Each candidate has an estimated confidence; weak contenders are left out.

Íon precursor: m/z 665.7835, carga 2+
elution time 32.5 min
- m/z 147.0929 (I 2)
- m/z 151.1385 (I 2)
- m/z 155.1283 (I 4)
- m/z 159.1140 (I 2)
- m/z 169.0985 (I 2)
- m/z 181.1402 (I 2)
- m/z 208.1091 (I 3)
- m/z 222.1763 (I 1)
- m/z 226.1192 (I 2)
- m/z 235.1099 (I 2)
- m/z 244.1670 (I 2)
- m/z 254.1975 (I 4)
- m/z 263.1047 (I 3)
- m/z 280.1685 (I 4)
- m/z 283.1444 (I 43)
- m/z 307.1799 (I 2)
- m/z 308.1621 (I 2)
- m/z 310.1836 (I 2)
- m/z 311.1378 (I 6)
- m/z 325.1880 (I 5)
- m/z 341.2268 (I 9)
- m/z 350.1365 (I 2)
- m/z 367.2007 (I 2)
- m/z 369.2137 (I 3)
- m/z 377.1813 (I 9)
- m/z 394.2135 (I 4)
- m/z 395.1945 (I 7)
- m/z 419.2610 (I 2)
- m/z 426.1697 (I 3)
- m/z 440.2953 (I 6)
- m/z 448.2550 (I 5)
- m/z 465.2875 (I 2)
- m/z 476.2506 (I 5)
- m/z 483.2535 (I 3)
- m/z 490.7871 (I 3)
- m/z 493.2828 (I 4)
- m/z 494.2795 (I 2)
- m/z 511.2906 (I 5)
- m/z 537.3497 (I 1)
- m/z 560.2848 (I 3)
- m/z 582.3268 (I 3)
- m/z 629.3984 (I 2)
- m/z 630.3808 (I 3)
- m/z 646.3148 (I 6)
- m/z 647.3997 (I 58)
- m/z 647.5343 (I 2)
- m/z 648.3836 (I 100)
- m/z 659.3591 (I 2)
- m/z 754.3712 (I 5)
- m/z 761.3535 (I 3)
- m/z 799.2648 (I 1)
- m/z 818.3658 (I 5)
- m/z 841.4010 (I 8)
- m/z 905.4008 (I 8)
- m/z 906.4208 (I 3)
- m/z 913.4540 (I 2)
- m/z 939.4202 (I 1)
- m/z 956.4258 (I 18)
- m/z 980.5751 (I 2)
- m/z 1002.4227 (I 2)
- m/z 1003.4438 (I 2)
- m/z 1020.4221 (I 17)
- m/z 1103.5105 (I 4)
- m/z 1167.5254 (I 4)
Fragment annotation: y1 +K(+4) 151.1385, y2 +A 222.1763, y3 +M(ox) 369.2137, y4 +N 483.2535, y5 +Y 646.3148, y6 +D 761.3535, y7 +G 818.3658, y8 +S 905.4008, y9 +D 1020.4221, b2 +YF 311.1378, b3 +D 426.1697, y7-CH4SO 754.3712, y8-CH4SO 841.4010, y9-CH4SO 956.4258, y9-H2O 1002.4227, a2 283.1444, int. FDS 350.1365
Proposed peptide: YFDSGDYNM(ox)AK(+4)
Posterior probability: 99%
Modified residues: oxidation on M9 and a SILAC label on K11; Calculated monoisotopic mass: 1329.5485 Da; Mass error: +2.9 ppm; Share of listed intensity explained: 31%; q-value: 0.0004; Measured neutral mass: 1329.552 Da; Residues the ladder does not order: Y1-F2

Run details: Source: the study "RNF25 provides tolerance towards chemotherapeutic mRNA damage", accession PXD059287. Sample origin: Homo sapiens. The sample: strain: HAP1; material: cells; dose: 5 µM; time: 4 hours; extract: diGly (ubiquitin remnant) peptide enrichment. Peptides were produced with trypsin as the protease. How were the spectra acquired? On Q Exactive Plus, using HCD.